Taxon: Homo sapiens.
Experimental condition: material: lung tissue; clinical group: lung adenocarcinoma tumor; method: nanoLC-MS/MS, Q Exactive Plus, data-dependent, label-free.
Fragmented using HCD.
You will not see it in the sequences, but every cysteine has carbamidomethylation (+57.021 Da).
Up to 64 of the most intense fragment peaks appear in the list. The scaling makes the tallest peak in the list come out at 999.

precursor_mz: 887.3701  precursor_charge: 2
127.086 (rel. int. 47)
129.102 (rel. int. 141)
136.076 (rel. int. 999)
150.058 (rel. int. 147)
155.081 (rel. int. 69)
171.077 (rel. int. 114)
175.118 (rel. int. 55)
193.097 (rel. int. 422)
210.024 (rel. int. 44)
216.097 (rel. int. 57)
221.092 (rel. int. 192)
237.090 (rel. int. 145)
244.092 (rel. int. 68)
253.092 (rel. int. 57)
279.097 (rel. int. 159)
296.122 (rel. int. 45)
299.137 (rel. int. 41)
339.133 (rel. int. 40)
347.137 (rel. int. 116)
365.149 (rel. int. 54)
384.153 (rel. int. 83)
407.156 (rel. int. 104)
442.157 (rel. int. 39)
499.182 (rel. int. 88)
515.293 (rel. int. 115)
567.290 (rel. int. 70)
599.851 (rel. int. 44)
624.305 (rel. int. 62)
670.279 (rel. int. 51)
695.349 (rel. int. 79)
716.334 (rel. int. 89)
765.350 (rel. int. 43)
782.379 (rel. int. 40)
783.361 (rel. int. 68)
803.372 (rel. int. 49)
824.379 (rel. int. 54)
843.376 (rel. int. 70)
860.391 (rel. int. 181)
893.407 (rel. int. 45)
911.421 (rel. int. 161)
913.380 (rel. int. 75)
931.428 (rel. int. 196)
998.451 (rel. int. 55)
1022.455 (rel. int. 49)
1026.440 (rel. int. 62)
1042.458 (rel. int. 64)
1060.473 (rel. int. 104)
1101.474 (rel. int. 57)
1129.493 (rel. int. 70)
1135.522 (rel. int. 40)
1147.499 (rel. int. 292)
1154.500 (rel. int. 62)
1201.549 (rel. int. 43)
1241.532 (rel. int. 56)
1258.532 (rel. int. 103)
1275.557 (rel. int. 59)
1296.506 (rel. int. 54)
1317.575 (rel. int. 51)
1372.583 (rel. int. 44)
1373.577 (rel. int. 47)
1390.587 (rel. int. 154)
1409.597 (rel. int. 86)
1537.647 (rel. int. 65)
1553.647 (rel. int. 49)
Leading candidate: GYYN[+0.9840]QSEAGSHTLQSM
Match probability: 99%
Other candidates: none close
Modified residues: deamidation on N4; Calculated monoisotopic mass: 1772.7312 Da; Intensity explained: 69%; Bonds covered: 13 of 15; Source protein: HLA class I histocompatibility antigen, B alpha chain (HLA-B, P01889); Taxon: Homo sapiens; Stretches of unproven order: G1-Y2, H11-T12
Peak labels:
| m/z | ion |
|---|---|
| 150.06 | y1 |
| 237.09 | y2 |
| 365.15 | y3 |
| 716.33 | y6 |
| 803.37 | y7 |
| 860.39 | y8 |
| 931.43 | y9 |
| 1060.47 | y10 |
| 1147.50 | y11 |
| 1275.56 | y12 |
| 1390.59 | y13 |
| 1553.65 | y14 |
| 221.09 | b2 |
| 384.15 | b3 |
| 499.18 | b4 |
| 1296.51 | b12 |
| 1409.60 | b13 |
| 1537.65 | b14 |
| 347.14 | y3-18 |
| 843.38 | y8-17 |
| 1042.46 | y10-18 |
| 1129.49 | y11-18 |
| 1258.53 | y12-17 |
| 1372.58 | y13-18 |
| 1373.58 | y13-17 |
| 193.10 | a2 |
| 216.10 | int QS |
| 244.09 | int N[+0.9840]Q |
| 279.10 | int YN[+0.9840] |
| 407.16 | int YN[+0.9840]Q |
| 442.16 | int YYN[+0.9840] |
| 136.08 | imm(Y) |